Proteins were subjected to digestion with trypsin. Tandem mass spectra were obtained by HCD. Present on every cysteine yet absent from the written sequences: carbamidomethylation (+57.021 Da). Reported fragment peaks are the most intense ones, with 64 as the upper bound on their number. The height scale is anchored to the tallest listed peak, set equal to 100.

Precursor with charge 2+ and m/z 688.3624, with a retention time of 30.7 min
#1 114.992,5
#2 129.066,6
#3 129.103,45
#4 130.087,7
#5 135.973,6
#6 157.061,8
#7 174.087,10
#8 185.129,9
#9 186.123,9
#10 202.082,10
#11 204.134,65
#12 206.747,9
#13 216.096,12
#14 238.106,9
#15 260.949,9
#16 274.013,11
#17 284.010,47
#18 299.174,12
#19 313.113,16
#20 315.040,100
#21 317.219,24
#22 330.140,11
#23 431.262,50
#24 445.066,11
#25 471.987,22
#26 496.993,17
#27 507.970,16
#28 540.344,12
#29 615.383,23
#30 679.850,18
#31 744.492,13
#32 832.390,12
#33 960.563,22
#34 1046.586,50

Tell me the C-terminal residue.
K, that is, lysine.

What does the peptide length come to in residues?
It has 13 residues.

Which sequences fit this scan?
1) NSQSSEKAINLGK | confident

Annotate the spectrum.
204.134,y2
431.262,y4
1046.586,y10
129.103,y1-H2O
317.219,y3
615.383,y6
679.850,prec-NH3++
313.113,b3-NH3
299.174,int. AIN
216.096,int. SQ
330.140,b3
174.087,a2
202.082,b2
185.129,int. AI
186.123,y2-H2O
130.087,y1-NH3

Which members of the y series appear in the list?
y2, y3, y4, y6 and y10.

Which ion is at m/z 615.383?
The peak at m/z 615.383 is the ion y6, which here means the last 6 residues (AINLGK), charge 1+.